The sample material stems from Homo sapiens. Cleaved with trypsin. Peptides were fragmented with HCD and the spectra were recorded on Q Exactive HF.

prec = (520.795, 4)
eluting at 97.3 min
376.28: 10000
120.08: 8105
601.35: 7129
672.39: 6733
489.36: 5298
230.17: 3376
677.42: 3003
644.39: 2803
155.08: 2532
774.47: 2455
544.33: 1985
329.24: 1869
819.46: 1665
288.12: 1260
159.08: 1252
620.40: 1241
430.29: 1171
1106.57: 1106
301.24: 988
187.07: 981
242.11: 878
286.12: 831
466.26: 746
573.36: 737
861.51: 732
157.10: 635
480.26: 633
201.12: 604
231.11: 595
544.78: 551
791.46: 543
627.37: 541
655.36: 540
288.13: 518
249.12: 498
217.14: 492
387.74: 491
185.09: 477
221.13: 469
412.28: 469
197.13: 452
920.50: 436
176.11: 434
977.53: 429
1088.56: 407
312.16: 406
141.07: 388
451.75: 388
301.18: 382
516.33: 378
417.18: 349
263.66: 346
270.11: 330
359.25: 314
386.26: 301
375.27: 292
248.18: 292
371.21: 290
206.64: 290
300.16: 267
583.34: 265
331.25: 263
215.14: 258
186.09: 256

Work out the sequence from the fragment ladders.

Converting the precursor at m/z 520.795 (4+) to neutral mass gives 2079.151 Da.

y series, C-terminal end first, starting from the mass of water plus a proton (19.018):
y1 376.28: +357.26 = K(+229.16)
y2 489.36: +113.08 = L/I
y3 620.40: +131.04 = M
y4 677.42: +57.02 = G
y5 774.47: +97.05 = P
y6 861.51: +87.04 = S
End of the y ladder to MH+: 1218.65 = a gap, not read here

b series read N-terminus first; origin at a proton (1.007):
b1 329.24: +328.23 = V with the terminal +229.16
b2 430.29: +101.05 = T
b3 544.33: +114.04 = N
b4 601.35: +57.02 = G
b5 672.39: +71.04 = A
b6 819.46: +147.07 = F
b7 920.50: +101.04 = T
b8 977.53: +57.03 = G
b9 1106.57: +129.04 = E

From b 1106.57, y 861.51 and the neutral mass: 113.09 = L/I

Matched peptide: [TMT6plex]-VTNGAFTGEISPGMIK[TMT6plex]. Calculated mass: 2079.144 Da. The mass differences alone cannot distinguish L from I.

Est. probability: 99%
Assignments:
  120.08 imm. F
  141.07 int TG-H2O
  155.08 int PG
  157.10 int SP-CO
  159.08 int TG
  185.09 int SP
  187.07 int GE
  201.12 int IS
  221.13 int FT-CO
  230.17 intact tag
  231.11 int FT-H2O
  242.11 int SPG
  249.12 int FT
  270.11 int TGE-H2O
  286.12 int PGM
  288.12 int TGE
  300.16 int GEI
  301.24 a1+
  329.24 b1+
  359.25 y1-NH3+
  376.28 y1+
  387.74 y5++
  412.28 b2-H2O+
  430.29 b2+
  489.36 y2+
  516.33 a3+
  544.33 b3+
  573.36 a4+
  583.34 b4-H2O+
  601.35 b4+
  620.40 y3+
  644.39 a5+
  655.36 b5-NH3+
  672.39 b5+
  677.42 y4+
  774.47 y5+
  791.46 a6+
  819.46 b6+
  861.51 y6+
  920.50 b7+
  977.53 b8+
  1088.56 b9-H2O+
  1106.57 b9+